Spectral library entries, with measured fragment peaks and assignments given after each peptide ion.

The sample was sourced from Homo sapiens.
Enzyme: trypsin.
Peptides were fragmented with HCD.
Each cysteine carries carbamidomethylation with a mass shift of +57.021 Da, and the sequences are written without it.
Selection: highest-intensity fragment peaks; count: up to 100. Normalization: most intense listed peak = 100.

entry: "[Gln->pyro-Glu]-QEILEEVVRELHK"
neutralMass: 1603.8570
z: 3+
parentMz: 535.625
mass_to_charge: [1218.7515,1212.2297,1010.5557,1009.6093,992.5587,968.5515,880.5633,866.4266,856.4810,855.4587,781.4749,682.8965,676.6717,664.5851,636.9834,631.3594,626.3552,617.3547,581.3103,569.8134,562.3174,560.8065,553.3141,539.3762,516.2684,505.2930,496.7706,496.2944,464.1279,455.5988,455.0077,440.7772,439.2579,427.7085,417.9090,400.5672,399.7477,397.2612,372.1756,371.4488,354.1656,338.2895,338.0079,326.1714,325.1649,324.2297,321.2976,319.5118,313.1057,303.4742,298.2009,284.1721,266.1625,261.8741,259.0916,243.1353,241.0812,215.1395,213.0873,199.1801,197.2330,195.0764,192.1166,168.5970,167.0809,154.6432,147.1126,139.2580,137.7366,130.0860,129.1020,129.0664,127.2455,122.6018,110.0711]
int: [3,2,4,7,6,9,6,2,3,8,3,17,2,2,2,3,100,9,2,81,7,20,5,3,2,29,2,6,2,2,2,4,2,2,4,2,2,3,3,2,16,2,2,7,2,2,2,2,2,2,2,8,5,2,3,8,11,5,7,5,2,6,2,2,2,2,7,2,2,3,5,2,2,2,13]
label: [null,null,null,null,"y8-NH3+",null,null,null,null,null,"y6+","y11++",null,null,null,null,"y10++","y10-H2O++",null,"y9++",null,"y9-H2O++",null,null,null,"y8++",null,null,null,"y11+++",null,"y7++",null,null,"y10+++",null,null,null,"internal LEE",null,"b3+",null,null,"a3+",null,null,null,null,null,null,null,"y2+","y2-H2O+",null,"internal EE","internal EI","b2+","internal EI-CO","a2+",null,null,null,null,null,null,null,"y1+",null,null,"y1-NH3+","y1-H2O+",null,null,null,"Imm-H"]
How sure: 99%

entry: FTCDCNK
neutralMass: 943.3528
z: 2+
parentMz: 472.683
mass_to_charge: [807.2775,797.2899,779.2851,696.2425,679.2176,678.2303,551.1235,550.1356,536.2122,519.1891,493.2149,474.3037,465.2195,436.0937,421.1854,404.1598,399.1495,391.1426,386.1500,377.1116,348.6268,293.0917,291.0290,276.0643,275.0805,262.0844,261.1556,249.1231,248.0698,244.1281,231.1134,230.0588,226.1187,221.1281,204.1342,203.1172,186.0906,185.0556,176.1067,175.1190,159.0918,156.0766,147.1126,133.0429,130.0860,129.1021,127.0864,120.0807,119.0814,110.0714,103.0543]
int: [3,18,1,28,4,1,2,1,13,2,4,5,1,4,11,3,2,1,1,2,2,1,1,9,2,2,7,8,1,2,2,1,3,29,1,2,5,2,33,4,2,2,5,10,3,17,2,100,4,5,2]
label: [null,"y6+","y6-H2O+","y5+","y5-NH3+","y5-H2O+",null,"internal CDCN","y4+","y4-NH3+",null,null,null,"internal CDC","y3+","y3-NH3+","y6++","b3-H2O+",null,"internal TCD","y5++",null,null,"internal CD","internal CN","internal TC","y2+","b2+","internal CD-CO","y2-NH3+","b2-H2O+",null,null,"a2+",null,null,null,null,null,null,null,null,"y1+","Imm-C(cam)","y1-NH3+","y1-H2O+",null,"Imm-F",null,null,null]
How sure: 99%